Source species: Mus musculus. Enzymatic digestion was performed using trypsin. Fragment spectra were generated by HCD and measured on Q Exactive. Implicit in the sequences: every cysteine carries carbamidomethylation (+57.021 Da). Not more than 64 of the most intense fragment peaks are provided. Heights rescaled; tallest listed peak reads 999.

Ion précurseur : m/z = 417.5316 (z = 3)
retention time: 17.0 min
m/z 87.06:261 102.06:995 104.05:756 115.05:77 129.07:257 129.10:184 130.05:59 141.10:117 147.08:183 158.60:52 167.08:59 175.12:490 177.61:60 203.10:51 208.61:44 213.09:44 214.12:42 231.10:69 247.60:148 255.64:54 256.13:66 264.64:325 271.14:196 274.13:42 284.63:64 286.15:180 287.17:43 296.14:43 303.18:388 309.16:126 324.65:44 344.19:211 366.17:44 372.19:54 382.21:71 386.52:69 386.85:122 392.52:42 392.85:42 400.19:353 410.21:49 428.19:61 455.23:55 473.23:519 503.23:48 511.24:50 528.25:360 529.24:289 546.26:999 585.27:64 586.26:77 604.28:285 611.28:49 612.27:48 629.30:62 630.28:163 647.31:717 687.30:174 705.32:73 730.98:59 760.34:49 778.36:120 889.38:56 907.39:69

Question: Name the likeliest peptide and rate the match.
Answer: {"TK[+114.0429]EMTENQR": "very strong"}

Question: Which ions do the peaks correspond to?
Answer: {"87.06": "immonium N", "102.06": "immonium E", "104.05": "immonium M", "175.12": "y1", "203.10": "internal TE-CO", "213.09": "internal TE-H2O", "231.10": "internal TE", "286.15": "y2-NH3", "303.18": "y2", "344.19": "b2", "372.19": "internal K[+114.0429]E", "400.19": "y3-NH3", "455.23": "b3-H2O", "473.23": "b3", "528.25": "y4-H2O", "529.24": "y4-NH3", "546.26": "y4", "586.26": "b4-H2O", "604.28": "b4", "629.30": "y5-H2O", "630.28": "y5-NH3", "647.31": "y5", "687.30": "b5-H2O", "705.32": "b5", "760.34": "y6-H2O", "778.36": "y6", "889.38": "y7-H2O", "907.39": "y7"}